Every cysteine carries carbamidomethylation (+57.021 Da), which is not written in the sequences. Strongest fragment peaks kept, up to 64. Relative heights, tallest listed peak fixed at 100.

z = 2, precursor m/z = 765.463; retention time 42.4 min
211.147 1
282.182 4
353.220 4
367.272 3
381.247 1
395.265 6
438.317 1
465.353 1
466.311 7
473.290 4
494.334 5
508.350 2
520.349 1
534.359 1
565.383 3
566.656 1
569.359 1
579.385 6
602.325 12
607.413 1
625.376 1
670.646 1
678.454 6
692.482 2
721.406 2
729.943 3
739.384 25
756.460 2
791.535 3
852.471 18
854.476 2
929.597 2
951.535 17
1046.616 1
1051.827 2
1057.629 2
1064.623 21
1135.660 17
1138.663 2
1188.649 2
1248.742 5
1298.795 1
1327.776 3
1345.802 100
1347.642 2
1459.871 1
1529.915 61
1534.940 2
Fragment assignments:
282.182 b3
367.272 a4
395.265 b4
473.290 y5
494.334 PLALV internal
579.385 b6
602.325 y6
607.413 PLALVL internal
678.454 b7
729.943 y14^2
739.384 y7
756.460 precursor-H2O^2
791.535 b8
852.471 y8
951.535 y9
1046.616 y10-H2O
1057.629 b10
1064.623 y10
1135.660 y11
1248.742 y12
1298.795 b13
1327.776 y13-H2O
1345.802 y13
1529.915 precursor
Call: ALPLALVLHELGAGR (99%)
Mods: none; Molecular formula: C70H120N20O18; Calculated monoisotopic mass: 1528.9089 Da; Intensity explained: 88%; Taxon: Homo sapiens; Observed mass: 1528.911 Da

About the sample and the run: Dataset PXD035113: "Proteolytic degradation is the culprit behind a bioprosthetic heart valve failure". The specimen is from Homo sapiens. The enzyme used for digestion was trypsin. MS/MS acquired on maXis.